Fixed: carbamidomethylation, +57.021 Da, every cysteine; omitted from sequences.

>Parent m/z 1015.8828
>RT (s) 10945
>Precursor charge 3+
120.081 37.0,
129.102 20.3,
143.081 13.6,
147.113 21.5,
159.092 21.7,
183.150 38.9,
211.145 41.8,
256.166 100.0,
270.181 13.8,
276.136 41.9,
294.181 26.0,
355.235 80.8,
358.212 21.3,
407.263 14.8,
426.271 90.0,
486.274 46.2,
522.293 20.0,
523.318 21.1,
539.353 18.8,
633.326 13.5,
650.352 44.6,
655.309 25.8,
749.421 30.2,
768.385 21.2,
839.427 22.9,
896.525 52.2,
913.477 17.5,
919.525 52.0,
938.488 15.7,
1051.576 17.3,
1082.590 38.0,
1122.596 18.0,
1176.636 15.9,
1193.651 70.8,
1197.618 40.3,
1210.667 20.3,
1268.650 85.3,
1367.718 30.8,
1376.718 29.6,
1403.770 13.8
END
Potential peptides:
1) [Carbamyl]-VIVAINKDPEAPIFQVADYGLVQDLFK	0.85
2) other	0.15
PTMs: carbamylation on the N-terminus
Monoisotopic mass: 3044.6223 Da
Backbone bonds with an ion: 20 of 26
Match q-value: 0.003
Peak assignments:
120.081	Imm-F
129.102	y1-H2O
143.081	b1
147.113	y1
183.150	PI-CO internal
211.145	PI internal
256.166	b2
270.181	GLV internal
276.136	FQ internal
294.181	y2
355.235	b3
358.212	PIF internal
407.263	y3
426.271	b4
486.274	PIFQ internal
522.293	y4
539.353	b5
633.326	y5-NH3
650.352	y5
749.421	y6
896.525	b8
919.525	y8
1082.590	y9
1122.596	b10
1176.636	b11-NH3
1193.651	b11
1197.618	y10
1268.650	y11
1367.718	y12
1376.718	b25²⁺
1403.770	b13

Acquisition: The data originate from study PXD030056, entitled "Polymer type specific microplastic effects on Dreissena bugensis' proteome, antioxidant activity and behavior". Biological source: Dreissena rostriformis bugensis. Sample conditions: material: digestive gland. The sample was digested using trypsin. What were the spectra measured on? Q Exactive HF-X.